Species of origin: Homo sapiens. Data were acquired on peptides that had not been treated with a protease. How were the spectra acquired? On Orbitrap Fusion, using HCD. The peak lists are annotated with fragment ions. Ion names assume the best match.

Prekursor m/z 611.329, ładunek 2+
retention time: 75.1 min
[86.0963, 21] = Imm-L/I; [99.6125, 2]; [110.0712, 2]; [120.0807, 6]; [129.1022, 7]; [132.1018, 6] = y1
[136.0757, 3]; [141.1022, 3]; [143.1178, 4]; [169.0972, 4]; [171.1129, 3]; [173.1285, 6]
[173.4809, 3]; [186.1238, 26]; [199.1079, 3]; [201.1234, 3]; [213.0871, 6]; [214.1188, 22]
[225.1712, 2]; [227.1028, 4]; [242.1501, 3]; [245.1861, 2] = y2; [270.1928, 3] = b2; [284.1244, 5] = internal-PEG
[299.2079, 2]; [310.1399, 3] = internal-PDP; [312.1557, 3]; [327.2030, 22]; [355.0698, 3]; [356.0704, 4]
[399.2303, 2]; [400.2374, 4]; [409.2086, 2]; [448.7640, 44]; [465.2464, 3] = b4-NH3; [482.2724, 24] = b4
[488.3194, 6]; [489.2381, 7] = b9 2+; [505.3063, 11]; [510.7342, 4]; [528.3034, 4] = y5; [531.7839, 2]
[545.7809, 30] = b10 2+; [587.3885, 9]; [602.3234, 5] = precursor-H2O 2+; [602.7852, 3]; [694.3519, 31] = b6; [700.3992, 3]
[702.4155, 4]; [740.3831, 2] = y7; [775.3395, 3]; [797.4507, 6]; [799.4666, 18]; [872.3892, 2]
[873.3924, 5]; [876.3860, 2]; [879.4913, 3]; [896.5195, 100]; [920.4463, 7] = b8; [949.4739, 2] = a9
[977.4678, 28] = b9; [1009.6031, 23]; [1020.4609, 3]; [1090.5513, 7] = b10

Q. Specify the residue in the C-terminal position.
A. Leucine or isoleucine (L/I).

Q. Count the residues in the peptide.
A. It has 11 residues.

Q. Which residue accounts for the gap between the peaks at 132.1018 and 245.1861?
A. It works out to 113.0843, which fits leucine or isoleucine (L/I) (residue mass 113.0841).

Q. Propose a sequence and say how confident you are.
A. RLPDPDPEGLL (very strong, 99%)
Probably mixed in: NVLPPDVLTRV, charge 2, m/z 611.86; its peaks: 214.1188 is b2 | 327.2030 is b3 | 488.3194 is y4 | 587.3885 is y5 | 702.4155 is y6 | 799.4666 is y7 | 896.5195 is y8 | 1009.6031 is y9